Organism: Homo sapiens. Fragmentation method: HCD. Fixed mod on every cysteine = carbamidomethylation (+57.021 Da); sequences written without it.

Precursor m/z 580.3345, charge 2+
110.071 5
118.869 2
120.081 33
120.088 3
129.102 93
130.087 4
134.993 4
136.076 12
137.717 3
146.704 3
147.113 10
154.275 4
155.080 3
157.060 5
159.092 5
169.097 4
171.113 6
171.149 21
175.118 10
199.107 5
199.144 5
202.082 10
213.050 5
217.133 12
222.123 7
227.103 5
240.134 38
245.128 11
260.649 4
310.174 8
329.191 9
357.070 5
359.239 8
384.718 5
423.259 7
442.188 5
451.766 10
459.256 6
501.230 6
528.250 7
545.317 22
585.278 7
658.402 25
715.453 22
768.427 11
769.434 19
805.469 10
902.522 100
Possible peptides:
  EKPFLWLAR, probability 99%
PTMs: none | Molecular formula: C57H86N14O12 | Theoretical neutral mass: 1158.6550 Da | Error: -0.4 ppm | Share of listed intensity explained: 45% | Neutral mass: 1158.654 Da
Fragment matches: 120.081: imm F, 159.092: imm W, 175.118: y1, 217.133: internal PF-CO, 240.134: b2-H2O, 245.128: internal PF, 359.239: y3, 451.766: y7²⁺, 545.317: y4, 658.402: y5, 805.469: y6, 902.522: y7